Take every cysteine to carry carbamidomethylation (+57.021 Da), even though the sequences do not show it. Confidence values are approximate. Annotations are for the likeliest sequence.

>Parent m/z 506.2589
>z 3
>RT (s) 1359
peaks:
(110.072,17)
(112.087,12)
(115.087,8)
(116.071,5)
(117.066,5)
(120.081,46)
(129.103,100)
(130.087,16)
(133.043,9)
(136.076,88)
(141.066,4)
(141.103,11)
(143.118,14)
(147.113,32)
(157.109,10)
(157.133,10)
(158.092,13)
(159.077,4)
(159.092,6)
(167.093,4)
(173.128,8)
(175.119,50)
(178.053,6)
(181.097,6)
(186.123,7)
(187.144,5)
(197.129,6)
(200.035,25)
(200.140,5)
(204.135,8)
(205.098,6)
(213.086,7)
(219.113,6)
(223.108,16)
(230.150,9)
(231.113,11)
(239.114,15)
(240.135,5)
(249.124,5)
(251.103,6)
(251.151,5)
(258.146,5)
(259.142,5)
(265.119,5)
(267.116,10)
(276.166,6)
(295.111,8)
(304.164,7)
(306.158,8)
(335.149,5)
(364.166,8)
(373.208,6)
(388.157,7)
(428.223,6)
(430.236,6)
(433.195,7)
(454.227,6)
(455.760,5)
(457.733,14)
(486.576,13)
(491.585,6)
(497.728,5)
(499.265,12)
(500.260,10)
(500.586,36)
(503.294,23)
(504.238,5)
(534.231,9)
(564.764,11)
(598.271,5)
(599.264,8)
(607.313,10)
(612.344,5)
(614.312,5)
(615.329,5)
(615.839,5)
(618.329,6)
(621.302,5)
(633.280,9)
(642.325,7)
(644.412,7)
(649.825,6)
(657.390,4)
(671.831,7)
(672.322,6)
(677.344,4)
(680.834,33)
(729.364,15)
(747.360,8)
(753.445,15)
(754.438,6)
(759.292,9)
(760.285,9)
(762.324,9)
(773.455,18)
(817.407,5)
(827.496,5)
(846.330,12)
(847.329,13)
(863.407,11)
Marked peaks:
m/z 112.087: imm. R-NH3
m/z 157.109: y1-H2O
m/z 158.092: y1-NH3
m/z 159.092: imm. W
m/z 175.119: y1
m/z 186.123: y3-H2O++
m/z 259.142: y2-NH3
m/z 276.166: y2
m/z 428.223: b4
m/z 454.227: y11+++
m/z 500.260: p-H2O+++
m/z 500.586: p-NH3+++
m/z 503.294: y4
m/z 564.764: b9++
m/z 614.312: b5
m/z 618.329: y5
m/z 621.302: b10++
m/z 671.831: b11++
m/z 672.322: y11-NH3++
m/z 680.834: y11++
m/z 729.364: y6-H2O
m/z 747.360: y6
Best hit: RPSSWREDNITR, 99%
Monoisotopic mass: 1515.7542 Da; Intensity explained: 25%; Bonds covered: 9 of 11; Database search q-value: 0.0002; From protein: peptidylprolyl isomerase (GEV33_010376, A0A8J6HCT0); Residues: 532-543; Protein's organism: Tenebrio molitor; Neutral mass: 1515.755 Da

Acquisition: The sample analysed here came from Tenebrio molitor. Conditions of this sample: material: ovary; time: 1 days post-eclosion. Protease used: trypsin. Instrument: Q Exactive HF (fragmentation by HCD).